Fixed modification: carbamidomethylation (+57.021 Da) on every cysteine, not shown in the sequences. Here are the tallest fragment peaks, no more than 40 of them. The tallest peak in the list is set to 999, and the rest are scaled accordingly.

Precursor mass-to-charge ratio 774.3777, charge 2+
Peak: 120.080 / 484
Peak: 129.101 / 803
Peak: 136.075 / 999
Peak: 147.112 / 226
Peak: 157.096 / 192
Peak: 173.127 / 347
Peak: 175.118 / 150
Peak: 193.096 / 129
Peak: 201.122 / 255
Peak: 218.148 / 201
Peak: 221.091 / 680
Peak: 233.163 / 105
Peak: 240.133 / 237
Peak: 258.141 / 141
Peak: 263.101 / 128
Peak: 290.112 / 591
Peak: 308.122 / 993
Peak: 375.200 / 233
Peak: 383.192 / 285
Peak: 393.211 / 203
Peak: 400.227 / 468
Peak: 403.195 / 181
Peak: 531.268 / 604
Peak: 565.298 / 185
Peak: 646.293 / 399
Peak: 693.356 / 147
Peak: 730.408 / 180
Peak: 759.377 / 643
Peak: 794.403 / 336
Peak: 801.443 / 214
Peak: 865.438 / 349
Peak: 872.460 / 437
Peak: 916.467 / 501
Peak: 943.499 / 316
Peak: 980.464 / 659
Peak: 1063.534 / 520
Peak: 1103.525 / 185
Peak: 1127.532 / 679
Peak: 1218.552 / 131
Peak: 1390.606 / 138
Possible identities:
1) YGSLFDATQTM[+15.9949]VAK	99%
Elemental formula: C68H106N16O23S | Monoisotopic mass: 1546.7337 Da | Explained intensity: 67% | Precursor neutral mass: 1546.741 Da
Assignments:
Peak: 120.080 / 484 "Imm-F"
Peak: 129.101 / 803 "y(1)-H2O"
Peak: 136.075 / 999 "Imm-Y"
Peak: 147.112 / 226 "y(1)"
Peak: 157.096 / 192 "?"
Peak: 173.127 / 347 "?"
Peak: 175.118 / 150 "?"
Peak: 193.096 / 129 "a(2)"
Peak: 201.122 / 255 "y(2)-NH3"
Peak: 218.148 / 201 "y(2)"
Peak: 221.091 / 680 "b(2)"
Peak: 233.163 / 105 "?"
Peak: 240.133 / 237 "int(GSL-H2O)"
Peak: 258.141 / 141 "int(GSL)"
Peak: 263.101 / 128 "int(FD)"
Peak: 290.112 / 591 "b(3)-H2O"
Peak: 308.122 / 993 "b(3)"
Peak: 375.200 / 233 "?"
Peak: 383.192 / 285 "?"
Peak: 393.211 / 203 "?"
Peak: 400.227 / 468 "?"
Peak: 403.195 / 181 "b(4)-H2O"
Peak: 531.268 / 604 "?"
Peak: 565.298 / 185 "y(5)"
Peak: 646.293 / 399 "?"
Peak: 693.356 / 147 "y(6)"
Peak: 730.408 / 180 "y(7)-CH4SO"
Peak: 759.377 / 643 "?"
Peak: 794.403 / 336 "y(7)"
Peak: 801.443 / 214 "y(8)-CH4SO"
Peak: 865.438 / 349 "y(8)"
Peak: 872.460 / 437 "?"
Peak: 916.467 / 501 "y(9)-CH4SO"
Peak: 943.499 / 316 "?"
Peak: 980.464 / 659 "y(9)"
Peak: 1063.534 / 520 "y(10)-CH4SO"
Peak: 1103.525 / 185 "?"
Peak: 1127.532 / 679 "y(10)"
Peak: 1218.552 / 131 "?"
Peak: 1390.606 / 138 "?"

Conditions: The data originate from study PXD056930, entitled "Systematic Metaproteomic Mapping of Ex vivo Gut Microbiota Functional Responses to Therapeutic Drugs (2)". Recorded for this sample: organism: human gut metagenome; material: feces (ex vivo cultured gut microbiota). Proteolytic enzyme: trypsin. Fragmentation: HCD; instrument: Orbitrap Exploris 480.